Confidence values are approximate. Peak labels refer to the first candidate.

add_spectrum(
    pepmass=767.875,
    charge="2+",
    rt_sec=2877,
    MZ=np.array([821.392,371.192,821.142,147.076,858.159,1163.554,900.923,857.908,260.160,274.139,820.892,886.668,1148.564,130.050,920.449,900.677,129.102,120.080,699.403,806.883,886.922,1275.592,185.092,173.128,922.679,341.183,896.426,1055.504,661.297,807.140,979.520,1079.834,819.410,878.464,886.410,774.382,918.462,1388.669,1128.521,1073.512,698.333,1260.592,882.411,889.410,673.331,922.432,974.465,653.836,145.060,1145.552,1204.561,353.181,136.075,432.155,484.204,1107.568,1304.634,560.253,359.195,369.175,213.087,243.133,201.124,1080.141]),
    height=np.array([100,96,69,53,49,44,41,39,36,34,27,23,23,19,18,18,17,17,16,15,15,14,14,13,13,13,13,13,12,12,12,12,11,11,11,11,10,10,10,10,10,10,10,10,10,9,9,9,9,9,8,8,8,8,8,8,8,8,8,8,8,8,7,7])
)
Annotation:
147.076	y_1
260.160	y_2
1148.564	y_10
130.050	y_1-NH3
920.449	y_8
1275.592	b_12
1055.504	b_10-H2O
819.410	y_7
1388.669	b_13
1073.512	b_10
698.333	b_7-H2O
1204.561	b_11
432.155	DNMA internal
484.204	b_5-H2O
1304.634	y_12
369.175	b_4-H2O
213.087	b_2-H2O
243.133	y_2-NH3
First choice: ETGVDLTKDNMALQ
Est. probability: 99%
Chemical formula: C63H107N17O25S; Matched intensity: 23%; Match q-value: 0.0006; Protein: Stress-70 protein, mitochondrial (HSPA9, P38646); Taxon: Homo sapiens; Measured neutral mass: 1533.735 Da; Stretches of unproven order: E1-T2, G3-V4, D5-L6, K8-N10

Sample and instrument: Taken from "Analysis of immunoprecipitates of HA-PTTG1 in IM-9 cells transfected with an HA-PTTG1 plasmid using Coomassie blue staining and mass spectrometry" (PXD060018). The sample is from Homo sapiens. Sample details: strain: IM-9; material: cells; genotype: overexpression of HA-PTTG1; treatment: anti-HA immunoprecipitation (bait HA-PTTG1); extract: anti-HA agarose immunoprecipitate, SDS-PAGE gel bands. enzyme=trypsin. Instrument and fragmentation method: LTQ Orbitrap, HCD.